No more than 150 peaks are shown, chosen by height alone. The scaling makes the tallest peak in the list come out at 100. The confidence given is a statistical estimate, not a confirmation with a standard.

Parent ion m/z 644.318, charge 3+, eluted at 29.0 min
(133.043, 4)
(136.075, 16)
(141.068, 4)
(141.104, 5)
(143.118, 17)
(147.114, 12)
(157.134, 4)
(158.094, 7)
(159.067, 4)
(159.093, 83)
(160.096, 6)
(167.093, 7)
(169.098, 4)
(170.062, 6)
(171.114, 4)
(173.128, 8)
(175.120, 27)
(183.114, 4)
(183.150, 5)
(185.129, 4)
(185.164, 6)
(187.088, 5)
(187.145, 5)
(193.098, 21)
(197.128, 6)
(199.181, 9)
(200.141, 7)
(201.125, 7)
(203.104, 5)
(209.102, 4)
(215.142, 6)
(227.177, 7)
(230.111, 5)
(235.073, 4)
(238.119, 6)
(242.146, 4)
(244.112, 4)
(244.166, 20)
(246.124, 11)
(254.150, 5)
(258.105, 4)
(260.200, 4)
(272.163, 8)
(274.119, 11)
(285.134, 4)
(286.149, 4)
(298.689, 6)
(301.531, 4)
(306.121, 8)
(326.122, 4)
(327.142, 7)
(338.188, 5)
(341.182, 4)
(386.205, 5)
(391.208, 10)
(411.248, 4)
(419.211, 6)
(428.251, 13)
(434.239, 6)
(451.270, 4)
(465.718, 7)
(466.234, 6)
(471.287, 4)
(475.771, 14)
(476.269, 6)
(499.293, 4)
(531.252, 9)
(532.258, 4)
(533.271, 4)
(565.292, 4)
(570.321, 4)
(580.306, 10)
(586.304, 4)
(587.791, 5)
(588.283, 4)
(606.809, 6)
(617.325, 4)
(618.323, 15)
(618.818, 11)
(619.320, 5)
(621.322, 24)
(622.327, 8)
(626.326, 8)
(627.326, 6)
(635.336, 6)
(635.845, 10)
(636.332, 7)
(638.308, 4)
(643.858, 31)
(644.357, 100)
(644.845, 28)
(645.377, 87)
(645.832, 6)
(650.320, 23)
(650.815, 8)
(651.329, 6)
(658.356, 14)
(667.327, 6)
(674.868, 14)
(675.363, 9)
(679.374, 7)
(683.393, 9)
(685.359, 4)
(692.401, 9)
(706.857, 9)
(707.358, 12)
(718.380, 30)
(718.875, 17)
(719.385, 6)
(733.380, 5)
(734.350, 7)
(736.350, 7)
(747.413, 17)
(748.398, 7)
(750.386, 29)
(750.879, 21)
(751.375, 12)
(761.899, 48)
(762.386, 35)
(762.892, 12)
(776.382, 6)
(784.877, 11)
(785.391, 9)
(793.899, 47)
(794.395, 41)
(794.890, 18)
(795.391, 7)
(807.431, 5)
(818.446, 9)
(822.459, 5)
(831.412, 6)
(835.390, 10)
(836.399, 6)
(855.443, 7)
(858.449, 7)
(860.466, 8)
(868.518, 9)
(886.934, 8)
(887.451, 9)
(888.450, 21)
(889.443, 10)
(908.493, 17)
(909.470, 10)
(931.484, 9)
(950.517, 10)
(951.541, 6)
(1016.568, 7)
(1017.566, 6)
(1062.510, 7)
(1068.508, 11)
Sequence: ASWSSLSM(+15.99)DEK(+14.02)VELYR (low, 60%) / ASWSSLSM(+15.99)DE(+14.02)KVELYR (very low, 25%)
The site of the modification is ambiguous.
Protein match: Cytochrome c oxidase subunit 4 isoform 1, mitochondrial (COX4I1, P13073); Species: Homo sapiens; Measured neutral mass: 1929.932 Da
Ion assignments (first sequence): 136.075: immonium Y; 141.068: b2-H2O; 158.094: y1-NH3; 159.093: immonium W; 160.096: immonium W iso1; 175.120: y1; 327.142: b3-H2O; 338.188: y2; 411.248: y6²⁺; 434.239: y3-NH3; 451.270: y3; 475.771: y7²⁺; 476.269: y7²⁺ iso1; 580.306: y4; 606.809: y9²⁺; 618.323: y10-CH4SO²⁺; 638.308: precursor-H2O³⁺; 650.320: y10²⁺; 650.815: y10²⁺ iso1; 679.374: y5; 706.857: y11²⁺; 707.358: y11²⁺ iso1; 718.380: y12-CH4SO²⁺; 750.386: y12²⁺; 761.899: y13-CH4SO²⁺; 784.877: y13-H2O²⁺; 785.391: y13-NH3²⁺; 793.899: y13²⁺; 794.395: y13²⁺ iso1; 794.890: y13²⁺ iso2; 795.391: y13²⁺ iso3; 886.934: y14²⁺; 950.517: y7

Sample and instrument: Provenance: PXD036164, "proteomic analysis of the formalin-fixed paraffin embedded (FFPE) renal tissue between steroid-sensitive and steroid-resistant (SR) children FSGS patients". Species of origin: Homo sapiens. Sample details: material: kidney biopsy, formalin-fixed paraffin-embedded; clinical group: focal segmental glomerulosclerosis (children). Proteolysis: trypsin. The fragmentation method was HCD, and the measurements were made on Q Exactive HF.